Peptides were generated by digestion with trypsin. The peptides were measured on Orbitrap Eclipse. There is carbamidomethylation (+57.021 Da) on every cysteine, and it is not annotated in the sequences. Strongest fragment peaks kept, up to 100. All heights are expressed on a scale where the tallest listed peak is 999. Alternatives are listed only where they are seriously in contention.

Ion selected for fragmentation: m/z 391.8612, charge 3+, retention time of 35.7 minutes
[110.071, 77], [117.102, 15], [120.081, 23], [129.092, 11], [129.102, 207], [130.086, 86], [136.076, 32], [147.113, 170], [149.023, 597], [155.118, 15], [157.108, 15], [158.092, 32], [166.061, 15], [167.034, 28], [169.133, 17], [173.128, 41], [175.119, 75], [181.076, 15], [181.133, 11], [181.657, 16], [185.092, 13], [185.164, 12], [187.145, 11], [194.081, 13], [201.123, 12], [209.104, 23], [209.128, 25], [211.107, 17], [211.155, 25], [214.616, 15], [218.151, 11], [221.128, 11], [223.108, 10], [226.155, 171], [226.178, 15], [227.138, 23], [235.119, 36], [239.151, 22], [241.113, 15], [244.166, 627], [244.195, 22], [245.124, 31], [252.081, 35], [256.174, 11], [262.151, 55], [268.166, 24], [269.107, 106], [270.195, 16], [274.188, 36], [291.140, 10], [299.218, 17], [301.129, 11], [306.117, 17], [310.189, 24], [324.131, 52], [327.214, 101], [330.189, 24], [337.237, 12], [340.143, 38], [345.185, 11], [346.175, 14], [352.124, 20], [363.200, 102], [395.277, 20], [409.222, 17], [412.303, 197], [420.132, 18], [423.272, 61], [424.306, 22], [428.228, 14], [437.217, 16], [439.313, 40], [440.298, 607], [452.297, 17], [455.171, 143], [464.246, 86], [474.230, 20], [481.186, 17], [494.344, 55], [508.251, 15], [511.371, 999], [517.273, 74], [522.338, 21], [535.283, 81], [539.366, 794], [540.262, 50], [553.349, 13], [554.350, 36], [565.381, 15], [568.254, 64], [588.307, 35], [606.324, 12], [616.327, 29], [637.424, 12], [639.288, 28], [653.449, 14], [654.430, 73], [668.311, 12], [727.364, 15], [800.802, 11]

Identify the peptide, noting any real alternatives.
MHADLAATTSR
Reliability: high, 99%

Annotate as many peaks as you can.
110.071: imm. H | 157.108: y1-H2O | 158.092: y1-NH3 | 175.119: y1 | 241.113: a2 | 245.124: y2-NH3 | 262.151: y2 | 269.107: b2 | 340.143: b3 | 345.185: y3-H2O | 346.175: y3-NH3 | 363.200: y3 | 455.171: b4 | 464.246: y4 | 517.273: y5-H2O | 535.283: y5 | 540.262: a5 | 568.254: b5 | 588.307: y6-H2O | 606.324: y6 | 639.288: b6

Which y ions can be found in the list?
y1, y2, y3, y4, y5 and y6.

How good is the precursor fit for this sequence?
Since the calculated m/z is 391.8609, the error works out to +0.8 ppm.